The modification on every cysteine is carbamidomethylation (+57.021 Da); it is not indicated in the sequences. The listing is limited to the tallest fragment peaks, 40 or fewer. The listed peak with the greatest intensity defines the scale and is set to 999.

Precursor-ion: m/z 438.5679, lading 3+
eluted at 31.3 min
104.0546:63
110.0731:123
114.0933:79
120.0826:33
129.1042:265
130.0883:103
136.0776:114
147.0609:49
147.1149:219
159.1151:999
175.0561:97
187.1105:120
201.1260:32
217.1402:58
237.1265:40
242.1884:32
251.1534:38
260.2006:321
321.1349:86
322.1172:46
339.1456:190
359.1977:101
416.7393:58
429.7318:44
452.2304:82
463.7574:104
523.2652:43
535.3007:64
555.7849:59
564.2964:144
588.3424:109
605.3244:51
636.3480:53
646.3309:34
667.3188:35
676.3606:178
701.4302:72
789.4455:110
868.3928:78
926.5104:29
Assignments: y1 +K at 147.1149 | y2 +I at 260.2006 | y5 +TED at 605.3244 | y6 +A at 676.3606 | y7 +I at 789.4455 | y8 +H at 926.5104 | y8++ at 463.7574 | y10++ +SN at 564.2964 | b2 +SV at 187.1105 | y1-H2O at 129.1042 | y1-NH3 at 130.0883 | y2-H2O at 242.1884 | y10-NH3++ at 555.7849 | a2 at 159.1151 | int. HI at 251.1534 | int. SNH-H2O at 321.1349 | int. SNH at 339.1456 | int. SNHI at 452.2304 | imm(H) at 110.0731
Candidates:
- SVSNHIATEDIK, 99%
Formula: C55H92N16O21
Calculated monoisotopic mass: 1312.6623 Da
Bond coverage: 7 of 11
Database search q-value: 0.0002
Taxon: Carnobacterium maltaromaticum
Observed mass: 1312.682 Da
Order not shown by the fragments: S1-V2, S3-N4, T8-D10

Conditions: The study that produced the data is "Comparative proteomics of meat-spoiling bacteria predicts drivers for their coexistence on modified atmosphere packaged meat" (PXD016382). Recorded for this sample: material: bacterial cells; medium: meat simulation medium; time: exponential growth phase. The proteins had been digested by trypsin. Setup: Q Exactive HF-X, HCD.